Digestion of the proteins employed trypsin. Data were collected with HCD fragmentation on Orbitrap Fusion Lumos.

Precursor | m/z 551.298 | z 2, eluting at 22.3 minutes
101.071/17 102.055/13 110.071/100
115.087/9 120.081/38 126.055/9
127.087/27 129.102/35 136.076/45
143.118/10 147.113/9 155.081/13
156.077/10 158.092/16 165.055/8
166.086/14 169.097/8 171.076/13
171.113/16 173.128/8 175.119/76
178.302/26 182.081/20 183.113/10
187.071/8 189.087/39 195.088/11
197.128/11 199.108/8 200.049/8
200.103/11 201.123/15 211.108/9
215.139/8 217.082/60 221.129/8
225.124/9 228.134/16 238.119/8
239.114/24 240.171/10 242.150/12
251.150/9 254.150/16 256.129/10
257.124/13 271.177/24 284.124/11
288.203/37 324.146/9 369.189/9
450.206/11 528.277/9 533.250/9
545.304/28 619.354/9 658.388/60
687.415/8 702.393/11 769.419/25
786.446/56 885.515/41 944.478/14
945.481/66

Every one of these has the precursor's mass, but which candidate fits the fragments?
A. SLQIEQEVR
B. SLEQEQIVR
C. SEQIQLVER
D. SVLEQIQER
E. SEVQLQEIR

SEVQLQEIR, labeled E. The matched b and y ions number 2 for A, 2 for B, 3 for C, 2 for D and 7 for E.

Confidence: firm
Ions assigned: 175.119 is y1+ | 658.388 is y5+ | 217.082 is b2+ | 786.446 is y6+ | 885.515 is y7+ | 189.087 is a2+ | 288.203 is y2+ | 545.304 is y4+ | 769.419 is y6-NH3+ | 271.177 is y2-NH3+ | 101.071 is immonium Q | 158.092 is y1-NH3+ | 102.055 is immonium E | 528.277 is y4-NH3+